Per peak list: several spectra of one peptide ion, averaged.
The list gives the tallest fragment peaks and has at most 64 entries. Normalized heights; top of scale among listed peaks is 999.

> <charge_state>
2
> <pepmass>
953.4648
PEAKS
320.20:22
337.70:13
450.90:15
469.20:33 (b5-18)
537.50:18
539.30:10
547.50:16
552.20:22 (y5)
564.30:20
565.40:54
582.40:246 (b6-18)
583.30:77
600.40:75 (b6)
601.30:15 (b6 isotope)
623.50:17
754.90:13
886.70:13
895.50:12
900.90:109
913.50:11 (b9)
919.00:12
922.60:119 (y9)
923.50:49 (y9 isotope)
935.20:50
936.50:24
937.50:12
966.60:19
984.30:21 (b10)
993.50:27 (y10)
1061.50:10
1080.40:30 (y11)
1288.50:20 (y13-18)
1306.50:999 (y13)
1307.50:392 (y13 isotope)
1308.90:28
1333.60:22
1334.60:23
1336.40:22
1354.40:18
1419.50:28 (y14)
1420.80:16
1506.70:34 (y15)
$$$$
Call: ATNISIPESAPTTAGSTC[Carbamidomethyl]K
ID confidence: 0.90
Modified residues: carbamidomethylation on C18; Monoisotopic mass: 1904.9150 Da; Explained intensity: 76%; Protein match: Protein scd2/ral3 (scd2, P40996); Residues whose order the peaks leave open: A1-I4, P7-E8, P11-A14, G15-K19

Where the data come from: The sample was prepared from Schizosaccharomyces pombe. The technique used to fragment the peptides was CID. Fragment tolerance: 0.5 m/z.